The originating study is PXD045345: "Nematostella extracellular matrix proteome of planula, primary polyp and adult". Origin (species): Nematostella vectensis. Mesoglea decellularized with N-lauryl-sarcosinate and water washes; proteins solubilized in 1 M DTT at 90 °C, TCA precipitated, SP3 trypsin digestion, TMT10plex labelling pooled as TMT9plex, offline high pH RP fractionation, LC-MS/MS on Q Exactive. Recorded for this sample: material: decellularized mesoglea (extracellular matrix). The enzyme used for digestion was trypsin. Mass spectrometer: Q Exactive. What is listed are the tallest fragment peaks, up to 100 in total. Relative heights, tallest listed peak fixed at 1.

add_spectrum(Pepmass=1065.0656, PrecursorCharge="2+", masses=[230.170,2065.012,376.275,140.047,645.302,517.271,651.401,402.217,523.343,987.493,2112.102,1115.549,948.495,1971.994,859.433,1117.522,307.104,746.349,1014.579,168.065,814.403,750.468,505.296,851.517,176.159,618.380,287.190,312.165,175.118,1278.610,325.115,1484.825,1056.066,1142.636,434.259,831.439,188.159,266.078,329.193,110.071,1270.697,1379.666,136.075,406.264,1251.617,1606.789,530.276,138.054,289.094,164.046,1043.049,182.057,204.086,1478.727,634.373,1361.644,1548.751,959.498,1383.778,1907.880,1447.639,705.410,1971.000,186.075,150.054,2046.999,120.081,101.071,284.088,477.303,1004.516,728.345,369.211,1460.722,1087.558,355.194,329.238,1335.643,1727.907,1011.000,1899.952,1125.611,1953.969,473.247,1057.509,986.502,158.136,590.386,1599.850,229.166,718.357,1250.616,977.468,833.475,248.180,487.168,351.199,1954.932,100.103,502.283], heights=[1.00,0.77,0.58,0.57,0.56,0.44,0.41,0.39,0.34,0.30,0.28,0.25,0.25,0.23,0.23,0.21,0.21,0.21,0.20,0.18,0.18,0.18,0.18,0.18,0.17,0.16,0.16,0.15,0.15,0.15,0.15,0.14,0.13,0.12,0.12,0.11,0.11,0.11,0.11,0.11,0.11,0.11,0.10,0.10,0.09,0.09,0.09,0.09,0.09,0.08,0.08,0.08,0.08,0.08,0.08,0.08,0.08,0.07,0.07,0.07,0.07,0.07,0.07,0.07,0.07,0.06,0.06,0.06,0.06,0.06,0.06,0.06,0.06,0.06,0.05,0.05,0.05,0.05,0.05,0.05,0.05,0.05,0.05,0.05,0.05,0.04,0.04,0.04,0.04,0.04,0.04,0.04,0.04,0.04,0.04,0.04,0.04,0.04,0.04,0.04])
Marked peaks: [(101.071, "Q immonium"), (120.081, "F immonium"), (136.075, "Y immonium"), (230.170, "tag ion"), (287.190, "b1+"), (376.275, "y1+"), (402.217, "b2+"), (502.283, "a3+"), (523.343, "y2+"), (530.276, "b3+"), (634.373, "y3-NH3+"), (645.302, "b4+"), (651.401, "y3+"), (718.357, "a5+"), (728.345, "b5-H2O+"), (746.349, "b5+"), (750.468, "y4+"), (831.439, "a6+"), (851.517, "y5+"), (859.433, "b6+"), (959.498, "a7+"), (987.493, "b7+"), (1014.579, "y6+"), (1056.066, "parent-H2O++"), (1087.558, "a8+"), (1115.549, "b8+"), (1125.611, "y7-NH3+"), (1142.636, "y7+"), (1250.616, "a9+"), (1270.697, "y8+"), (1278.610, "b9+"), (1361.644, "b10-H2O+"), (1379.666, "b10+"), (1383.778, "y9+"), (1460.722, "b11-H2O+"), (1478.727, "b11+"), (1484.825, "y10+"), (1599.850, "y11+"), (1606.789, "b12+"), (1727.907, "y12+")]
Candidate peptides:
1. [TMT6plex]-GDQDTLQQYTVQFK[TMT6plex] [confident]
PTMs: a TMT 6/10/11-plex tag on the N-terminus and a TMT 6/10/11-plex tag on K14 | Molecular formula: C89[13C]8H151N21[15N]2O30 | Calculated mass: 2128.1206 Da | Precursor mass error: -1.9 ppm | From protein: Nucleoporin Nup133/Nup155-like C-terminal domain-containing protein (NEMVEDRAFT_v1g242878, A7S4X1) | Species: Nematostella vectensis | Measured neutral mass: 2128.117 Da